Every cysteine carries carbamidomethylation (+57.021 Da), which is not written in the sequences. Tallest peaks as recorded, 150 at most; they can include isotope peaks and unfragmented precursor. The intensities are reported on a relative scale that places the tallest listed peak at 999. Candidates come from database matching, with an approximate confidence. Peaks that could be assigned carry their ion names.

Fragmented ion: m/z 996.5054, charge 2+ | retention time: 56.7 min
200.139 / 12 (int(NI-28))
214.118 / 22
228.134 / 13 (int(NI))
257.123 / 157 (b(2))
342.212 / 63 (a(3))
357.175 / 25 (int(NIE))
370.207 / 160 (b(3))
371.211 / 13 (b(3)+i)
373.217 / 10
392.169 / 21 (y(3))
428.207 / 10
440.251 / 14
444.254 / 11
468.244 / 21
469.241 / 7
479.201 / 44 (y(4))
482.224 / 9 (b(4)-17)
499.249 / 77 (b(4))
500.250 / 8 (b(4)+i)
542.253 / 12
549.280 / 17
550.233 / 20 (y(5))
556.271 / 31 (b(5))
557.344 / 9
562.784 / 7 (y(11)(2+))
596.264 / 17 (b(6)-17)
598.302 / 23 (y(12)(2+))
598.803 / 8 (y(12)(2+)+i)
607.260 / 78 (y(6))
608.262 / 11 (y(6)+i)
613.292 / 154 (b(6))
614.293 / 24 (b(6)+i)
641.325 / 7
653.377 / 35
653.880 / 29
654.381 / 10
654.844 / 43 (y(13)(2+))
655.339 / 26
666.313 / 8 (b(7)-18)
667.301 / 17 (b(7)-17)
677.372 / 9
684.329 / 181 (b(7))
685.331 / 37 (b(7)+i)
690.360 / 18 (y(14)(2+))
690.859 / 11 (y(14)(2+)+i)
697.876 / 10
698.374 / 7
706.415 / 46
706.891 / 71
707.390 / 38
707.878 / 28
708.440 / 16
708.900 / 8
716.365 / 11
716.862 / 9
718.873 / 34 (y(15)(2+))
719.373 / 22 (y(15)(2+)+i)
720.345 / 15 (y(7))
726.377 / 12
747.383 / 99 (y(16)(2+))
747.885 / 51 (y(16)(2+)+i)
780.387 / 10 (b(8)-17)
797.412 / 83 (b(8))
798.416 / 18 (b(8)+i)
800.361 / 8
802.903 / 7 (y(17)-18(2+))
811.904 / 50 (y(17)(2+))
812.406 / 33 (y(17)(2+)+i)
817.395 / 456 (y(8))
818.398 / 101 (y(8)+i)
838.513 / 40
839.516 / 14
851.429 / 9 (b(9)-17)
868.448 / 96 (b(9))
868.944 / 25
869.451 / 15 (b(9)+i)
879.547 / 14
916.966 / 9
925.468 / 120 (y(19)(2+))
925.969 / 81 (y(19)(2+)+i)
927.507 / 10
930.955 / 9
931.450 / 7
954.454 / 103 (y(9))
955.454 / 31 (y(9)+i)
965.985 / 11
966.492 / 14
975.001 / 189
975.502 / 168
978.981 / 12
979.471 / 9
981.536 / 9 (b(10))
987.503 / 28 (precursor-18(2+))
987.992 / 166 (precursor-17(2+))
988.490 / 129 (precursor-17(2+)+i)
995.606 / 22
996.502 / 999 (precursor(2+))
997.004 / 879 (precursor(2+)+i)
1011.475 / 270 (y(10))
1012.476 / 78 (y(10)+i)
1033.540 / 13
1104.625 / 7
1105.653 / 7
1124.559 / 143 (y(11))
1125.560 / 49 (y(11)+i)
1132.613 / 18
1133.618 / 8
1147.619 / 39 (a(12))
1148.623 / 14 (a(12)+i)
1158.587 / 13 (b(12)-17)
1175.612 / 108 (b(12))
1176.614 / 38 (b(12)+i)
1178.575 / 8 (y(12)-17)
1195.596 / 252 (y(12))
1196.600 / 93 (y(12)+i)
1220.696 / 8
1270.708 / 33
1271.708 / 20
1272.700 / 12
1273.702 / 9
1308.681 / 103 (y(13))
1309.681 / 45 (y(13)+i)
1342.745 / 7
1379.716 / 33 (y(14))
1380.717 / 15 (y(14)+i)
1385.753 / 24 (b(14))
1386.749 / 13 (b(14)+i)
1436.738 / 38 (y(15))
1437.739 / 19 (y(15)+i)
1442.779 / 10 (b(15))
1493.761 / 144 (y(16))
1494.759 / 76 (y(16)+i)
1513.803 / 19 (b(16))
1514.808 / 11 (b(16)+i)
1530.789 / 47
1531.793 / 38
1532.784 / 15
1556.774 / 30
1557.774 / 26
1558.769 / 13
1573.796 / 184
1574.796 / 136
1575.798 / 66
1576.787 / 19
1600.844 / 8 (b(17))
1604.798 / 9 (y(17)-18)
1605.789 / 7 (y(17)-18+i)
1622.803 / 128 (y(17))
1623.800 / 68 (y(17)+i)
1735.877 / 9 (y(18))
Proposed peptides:
* (+43.01)-VNIEGGAIALGHPLGASGCR (prob. 99%)
Calculated monoisotopic mass: 1991.0007 Da
Precursor mass error: -2.2 ppm
Organism: Homo sapiens
Measured neutral mass: 1990.996 Da
Order taken from the database: G18-R20

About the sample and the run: Sample from Homo sapiens. Sample details: strain: BT-474; material: cultured breast cancer cells; extract: full proteome, hydrophilic strong anion exchange fractionation; fraction: 4. Protein cleavage by trypsin. Fragmentation method: HCD.